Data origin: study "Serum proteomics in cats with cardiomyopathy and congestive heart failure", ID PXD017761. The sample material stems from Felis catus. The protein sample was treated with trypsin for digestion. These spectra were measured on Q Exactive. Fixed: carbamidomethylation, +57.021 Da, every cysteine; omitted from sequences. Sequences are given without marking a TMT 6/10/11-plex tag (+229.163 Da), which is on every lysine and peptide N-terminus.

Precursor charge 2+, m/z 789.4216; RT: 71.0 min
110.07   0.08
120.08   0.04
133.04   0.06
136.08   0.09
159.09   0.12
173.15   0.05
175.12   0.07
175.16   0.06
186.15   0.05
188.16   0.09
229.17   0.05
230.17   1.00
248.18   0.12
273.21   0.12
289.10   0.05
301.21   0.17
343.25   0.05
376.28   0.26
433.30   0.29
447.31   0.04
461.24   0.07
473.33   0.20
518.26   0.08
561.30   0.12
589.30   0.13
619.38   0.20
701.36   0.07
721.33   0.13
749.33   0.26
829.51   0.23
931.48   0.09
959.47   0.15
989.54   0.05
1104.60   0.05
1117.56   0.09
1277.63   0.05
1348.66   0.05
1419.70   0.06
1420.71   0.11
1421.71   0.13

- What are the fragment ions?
  376.28 y1 +K; 433.30 y2 +G; 619.38 y3 +W; 829.51 y5 +PL; 989.54 y6 +C; 1277.63 y9 +CGA; 301.21 b1 +A; 461.24 b2 +C; 518.26 b3 +G; 589.30 b4 +A; 749.33 b5 +C; 959.47 b7 +PL; 273.21 a1; 561.30 a4; 721.33 a5; 289.10 int. CGA; 133.04 immonium C(cam); 159.09 immonium W; 230.17 tag ion

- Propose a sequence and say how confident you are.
  ACGACPLWGK [very high]

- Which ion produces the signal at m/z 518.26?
  The ion observed at m/z 518.26 is b3. It represents the first 3 residues (ACG), charge 1+.

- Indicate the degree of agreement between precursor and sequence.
  Compared with the calculated m/z (789.4203), the error amounts to +1.7 ppm.